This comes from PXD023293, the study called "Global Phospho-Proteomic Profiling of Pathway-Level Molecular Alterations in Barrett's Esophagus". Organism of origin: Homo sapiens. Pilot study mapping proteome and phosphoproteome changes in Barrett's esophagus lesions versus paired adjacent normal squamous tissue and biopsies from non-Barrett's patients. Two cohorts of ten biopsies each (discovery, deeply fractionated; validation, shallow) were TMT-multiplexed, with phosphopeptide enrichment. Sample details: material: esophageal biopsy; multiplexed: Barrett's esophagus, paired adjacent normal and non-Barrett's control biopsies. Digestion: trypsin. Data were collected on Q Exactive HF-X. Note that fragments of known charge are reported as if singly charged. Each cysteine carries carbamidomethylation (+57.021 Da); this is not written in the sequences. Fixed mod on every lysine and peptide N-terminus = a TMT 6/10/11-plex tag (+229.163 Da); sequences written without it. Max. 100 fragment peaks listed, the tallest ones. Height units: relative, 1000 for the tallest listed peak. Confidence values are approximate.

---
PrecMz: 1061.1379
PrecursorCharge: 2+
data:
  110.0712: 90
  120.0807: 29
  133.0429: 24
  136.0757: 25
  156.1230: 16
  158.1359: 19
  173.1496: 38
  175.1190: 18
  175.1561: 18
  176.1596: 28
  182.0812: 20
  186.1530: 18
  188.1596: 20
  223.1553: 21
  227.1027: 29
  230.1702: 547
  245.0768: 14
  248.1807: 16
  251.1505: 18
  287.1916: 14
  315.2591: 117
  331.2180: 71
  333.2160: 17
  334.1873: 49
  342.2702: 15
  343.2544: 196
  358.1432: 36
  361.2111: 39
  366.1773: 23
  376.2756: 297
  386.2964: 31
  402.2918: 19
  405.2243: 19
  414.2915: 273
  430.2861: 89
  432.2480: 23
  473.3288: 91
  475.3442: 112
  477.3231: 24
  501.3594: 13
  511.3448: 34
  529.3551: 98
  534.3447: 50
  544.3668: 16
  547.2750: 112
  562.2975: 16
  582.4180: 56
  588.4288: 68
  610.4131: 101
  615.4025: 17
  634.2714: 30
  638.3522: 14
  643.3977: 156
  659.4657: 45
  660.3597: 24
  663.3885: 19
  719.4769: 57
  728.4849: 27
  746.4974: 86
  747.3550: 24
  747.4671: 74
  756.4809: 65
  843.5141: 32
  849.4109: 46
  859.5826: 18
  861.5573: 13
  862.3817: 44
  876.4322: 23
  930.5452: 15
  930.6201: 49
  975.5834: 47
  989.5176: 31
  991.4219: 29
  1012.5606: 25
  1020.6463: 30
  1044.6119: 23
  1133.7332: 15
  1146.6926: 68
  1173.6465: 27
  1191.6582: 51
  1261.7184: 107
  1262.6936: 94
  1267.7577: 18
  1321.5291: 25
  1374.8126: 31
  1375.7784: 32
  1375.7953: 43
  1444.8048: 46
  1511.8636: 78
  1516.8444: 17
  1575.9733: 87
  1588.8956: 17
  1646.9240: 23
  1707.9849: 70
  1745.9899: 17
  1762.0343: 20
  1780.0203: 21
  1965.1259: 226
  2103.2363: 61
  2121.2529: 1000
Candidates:
1. IAPVHIDSEAISALVK 99%
Modifications: only the fixed ones; Monoisotopic mass: 2120.2611 Da; Precursor mass error: +0.1 ppm; Intensity explained: 49%; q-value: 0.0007; Organism: Homo sapiens
Peak identities: 376.2756 [y1], 475.3442 [y2], 588.4288 [y3], 659.4657 [y4], 746.4974 [y5], 859.5826 [y6], 930.6201 [y7], 1146.6926 [y9], 1261.7184 [y10], 1374.8126 [y11], 1511.8636 [y12], 1707.9849 [y14], 343.2544 [b1], 414.2915 [b2], 511.3448 [b3], 610.4131 [b4], 747.4671 [b5], 975.5834 [b7], 1191.6582 [b9], 1262.6936 [b10], 1375.7784 [b11], 1646.9240 [b14], 1745.9899 [b15], 728.4849 [y5-18], 1044.6119 [b8-18], 1173.6465 [b9-18], 1444.8048 [b12-18], 315.2591 [a1], 386.2964 [a2], 582.4180 [a4], 719.4769 [a5], 334.1873 [internal PVH], 366.1773 [internal HID], 405.2243 [internal APVH], 562.2975 [internal PVHID], 110.0712 [imm H], 230.1702 [whole tag]